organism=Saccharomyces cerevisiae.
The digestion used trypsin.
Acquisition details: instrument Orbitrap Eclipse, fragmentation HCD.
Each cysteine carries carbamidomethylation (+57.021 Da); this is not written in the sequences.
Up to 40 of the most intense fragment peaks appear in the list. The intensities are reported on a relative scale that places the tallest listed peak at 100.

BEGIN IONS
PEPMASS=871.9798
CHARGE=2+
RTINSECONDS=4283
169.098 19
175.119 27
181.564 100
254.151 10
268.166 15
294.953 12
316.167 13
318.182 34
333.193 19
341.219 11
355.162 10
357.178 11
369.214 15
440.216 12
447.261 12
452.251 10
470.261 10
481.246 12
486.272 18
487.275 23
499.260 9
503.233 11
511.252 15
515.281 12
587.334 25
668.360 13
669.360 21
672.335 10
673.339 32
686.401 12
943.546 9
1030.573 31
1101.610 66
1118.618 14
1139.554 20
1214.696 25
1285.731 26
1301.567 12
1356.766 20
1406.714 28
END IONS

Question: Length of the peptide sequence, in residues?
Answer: Residues: 17.

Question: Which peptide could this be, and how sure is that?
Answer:
1. EGTVAAIASSK(ac)VPAIMR (secure, 99%)

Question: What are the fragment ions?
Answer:
y1 175.12
internal VPA 268.17
internal AIM 316.17
b5-H2O 440.22
b6-H2O 511.25
y5 587.33
y6 686.40
y8 943.55
y9 1030.57
y10 1101.61
y11 1214.70
y12 1285.73
y13 1356.77

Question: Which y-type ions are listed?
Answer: y1, y5, y6, y8, y9, y10, y11, y12 and y13.